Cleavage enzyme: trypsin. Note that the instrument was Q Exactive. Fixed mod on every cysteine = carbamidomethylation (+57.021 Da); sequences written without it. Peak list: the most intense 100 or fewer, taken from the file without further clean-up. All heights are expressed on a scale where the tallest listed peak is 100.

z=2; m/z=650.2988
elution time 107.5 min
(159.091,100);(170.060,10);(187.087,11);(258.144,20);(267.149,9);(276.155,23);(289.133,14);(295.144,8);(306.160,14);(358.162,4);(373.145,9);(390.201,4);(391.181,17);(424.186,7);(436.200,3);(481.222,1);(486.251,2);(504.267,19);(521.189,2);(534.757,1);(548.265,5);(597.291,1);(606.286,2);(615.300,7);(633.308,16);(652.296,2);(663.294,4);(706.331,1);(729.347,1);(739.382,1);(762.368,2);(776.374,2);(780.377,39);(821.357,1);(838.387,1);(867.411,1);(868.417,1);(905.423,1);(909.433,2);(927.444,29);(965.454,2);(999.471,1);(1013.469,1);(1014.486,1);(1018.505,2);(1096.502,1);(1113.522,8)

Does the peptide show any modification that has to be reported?
No.

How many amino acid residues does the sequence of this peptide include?
The peptide is 10 residues long.

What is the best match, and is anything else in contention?
GEWFFELDEK
Est. probability: 0.99

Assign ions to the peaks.
mz,ion
276.155,y2
391.181,y3
504.267,y4
633.308,y5
780.377,y6
927.444,y7
1113.522,y8
373.145,b3
258.144,y2-H2O
486.251,y4-H2O
615.300,y5-H2O
762.368,y6-H2O
909.433,y7-H2O
1096.502,y8-NH3
548.265,y8-H2O^2+
267.149,internal-FF-CO
295.144,internal-FF
358.162,internal-ELD
390.201,internal-FEL
424.186,internal-FFE
481.222,internal-WFF
159.091,Imm-W

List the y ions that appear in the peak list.
y2, y3, y4, y5, y6, y7 and y8.

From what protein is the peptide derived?
Vitronectin (LOC106581031, A0A1S3NSE7), residues 262 to 271.

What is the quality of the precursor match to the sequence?
We calculate m/z 650.2982, so the error is +0.9 ppm.